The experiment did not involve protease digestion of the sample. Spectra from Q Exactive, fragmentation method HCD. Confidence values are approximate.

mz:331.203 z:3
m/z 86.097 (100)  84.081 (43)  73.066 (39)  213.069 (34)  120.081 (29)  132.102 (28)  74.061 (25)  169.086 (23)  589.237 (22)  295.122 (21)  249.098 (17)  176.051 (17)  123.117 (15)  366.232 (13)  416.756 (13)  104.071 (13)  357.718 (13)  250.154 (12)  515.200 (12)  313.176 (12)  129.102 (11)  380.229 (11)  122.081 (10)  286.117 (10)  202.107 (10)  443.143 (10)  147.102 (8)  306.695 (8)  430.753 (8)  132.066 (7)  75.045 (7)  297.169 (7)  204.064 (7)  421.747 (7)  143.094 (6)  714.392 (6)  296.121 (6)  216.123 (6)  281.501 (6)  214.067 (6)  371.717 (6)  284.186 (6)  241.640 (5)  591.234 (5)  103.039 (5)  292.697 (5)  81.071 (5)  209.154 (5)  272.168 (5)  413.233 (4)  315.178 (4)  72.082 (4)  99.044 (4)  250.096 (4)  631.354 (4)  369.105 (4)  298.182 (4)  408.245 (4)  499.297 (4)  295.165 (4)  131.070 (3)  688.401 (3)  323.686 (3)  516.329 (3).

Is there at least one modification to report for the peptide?
No, none to report.

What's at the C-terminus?
L/I, that is, leucine or isoleucine.

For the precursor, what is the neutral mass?
The calculation (m/z − 1.00728) × 3 returns 990.587 Da.

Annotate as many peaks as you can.
132.102 = y1 +L, 499.297 = b4, 250.154 = b4(2+), 306.695 = b5(2+) +I, 380.229 = b6(2+) +F, 430.753 = b7(2+) +T, 241.640 = b4-17(2+), 298.182 = b5-17(2+), 371.717 = b6-17(2+), 421.747 = b7-18(2+), 516.329 = internal VRIF, 72.082 = immonium V, 74.061 = immonium T, 84.081 = immonium K-17, 86.097 = immonium L/I, 120.081 = immonium F

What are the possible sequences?
KDVRIFTL 90%

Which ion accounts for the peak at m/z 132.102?
For m/z 132.102, the assignment is y1: the last residue (L), charge 1+.

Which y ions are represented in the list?
y1.

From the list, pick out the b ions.
b4, b5, b6 and b7.